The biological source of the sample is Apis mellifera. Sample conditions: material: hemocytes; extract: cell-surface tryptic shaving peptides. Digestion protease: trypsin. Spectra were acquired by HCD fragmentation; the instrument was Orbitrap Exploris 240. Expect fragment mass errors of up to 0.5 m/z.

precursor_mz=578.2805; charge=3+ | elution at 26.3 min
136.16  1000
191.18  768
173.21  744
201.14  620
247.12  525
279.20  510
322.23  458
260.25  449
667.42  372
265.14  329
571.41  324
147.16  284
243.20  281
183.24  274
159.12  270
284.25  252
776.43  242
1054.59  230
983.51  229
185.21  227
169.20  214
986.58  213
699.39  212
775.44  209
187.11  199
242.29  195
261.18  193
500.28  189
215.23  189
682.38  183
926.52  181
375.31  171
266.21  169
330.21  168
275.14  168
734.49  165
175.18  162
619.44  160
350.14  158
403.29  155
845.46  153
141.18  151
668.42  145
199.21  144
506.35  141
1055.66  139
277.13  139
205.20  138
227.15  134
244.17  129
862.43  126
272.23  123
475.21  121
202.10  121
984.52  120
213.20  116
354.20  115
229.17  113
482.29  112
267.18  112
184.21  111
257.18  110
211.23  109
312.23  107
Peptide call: YWSLEAGGGIQASEHK
Match confidence: 99%
Monoisotopic mass: 1731.8216 Da
Error: -1.1 ppm
Cleavages seen: 9 of 15
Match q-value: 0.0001
Source protein: Protein singed (412722, A0A7M7IGN5)
Position in protein: 333-348
Taxon: Apis mellifera
Measured neutral mass: 1731.820 Da
Labelled peaks:
y1	147.16
y2	284.25
y4	500.28
y5	571.41
y6	699.39
y9	926.52
y10	983.51
y11	1054.59
b2	350.14
y4-H2O	482.29
y6-NH3	682.38
a2	322.23
Y immonium	136.16
W immonium	159.12
y10 M+1	984.52
y11 M+1	1055.66